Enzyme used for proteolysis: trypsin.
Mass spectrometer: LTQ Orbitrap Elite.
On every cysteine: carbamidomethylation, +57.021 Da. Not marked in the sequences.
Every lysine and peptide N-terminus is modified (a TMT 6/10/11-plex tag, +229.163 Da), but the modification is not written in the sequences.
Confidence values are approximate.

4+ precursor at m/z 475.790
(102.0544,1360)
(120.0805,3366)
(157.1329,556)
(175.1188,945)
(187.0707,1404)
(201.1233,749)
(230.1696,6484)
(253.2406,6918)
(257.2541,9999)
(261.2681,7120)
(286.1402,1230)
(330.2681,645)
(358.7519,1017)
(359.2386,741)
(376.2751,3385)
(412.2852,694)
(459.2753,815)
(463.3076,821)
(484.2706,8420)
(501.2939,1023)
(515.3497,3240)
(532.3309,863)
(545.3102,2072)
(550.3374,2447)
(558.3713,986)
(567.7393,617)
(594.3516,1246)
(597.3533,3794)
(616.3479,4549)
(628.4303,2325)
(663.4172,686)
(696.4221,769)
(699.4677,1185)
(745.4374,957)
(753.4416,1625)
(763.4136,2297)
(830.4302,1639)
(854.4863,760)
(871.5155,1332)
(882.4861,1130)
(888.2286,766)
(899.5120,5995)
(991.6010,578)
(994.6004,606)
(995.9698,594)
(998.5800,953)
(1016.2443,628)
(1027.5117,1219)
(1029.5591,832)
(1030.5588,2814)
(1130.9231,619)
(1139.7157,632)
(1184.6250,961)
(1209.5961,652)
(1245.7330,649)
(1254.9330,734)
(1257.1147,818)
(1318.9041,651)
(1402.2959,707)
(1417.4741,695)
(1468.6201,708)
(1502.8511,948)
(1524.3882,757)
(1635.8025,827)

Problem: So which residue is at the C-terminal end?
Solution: Residue: lysine (K).

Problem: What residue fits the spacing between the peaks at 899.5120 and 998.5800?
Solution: Difference 99.0680, in line with valine (V) (residue mass 99.0684).

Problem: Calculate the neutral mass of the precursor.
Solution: Subtract 1.00728 from the m/z and multiply the result by 4: 1899.131 Da.

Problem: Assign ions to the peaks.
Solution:
y1: 376.2751
y4++: 358.7519
y9++: 594.3516
b2: 501.2939
b6: 899.5120
b7: 998.5800
y2-NH3: 515.3497
y3-NH3: 628.4303
y4-NH3: 699.4677
b2-NH3: 484.2706
b3-NH3: 597.3533
b4-NH3: 696.4221
b5-NH3: 753.4416
b6-NH3: 882.4861
a6: 871.5155
int. VGE: 286.1402
imm(E): 102.0544
tag ion: 230.1696

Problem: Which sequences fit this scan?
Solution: RDIVGEVADAIRK - 0.99

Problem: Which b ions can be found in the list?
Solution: b2, b6 and b7.

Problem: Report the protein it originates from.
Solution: alpha-L-fucosidase (MGAL_10B060485, A0A8B6HR56), residues 405 to 417.

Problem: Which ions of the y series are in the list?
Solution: y1, y4 and y9.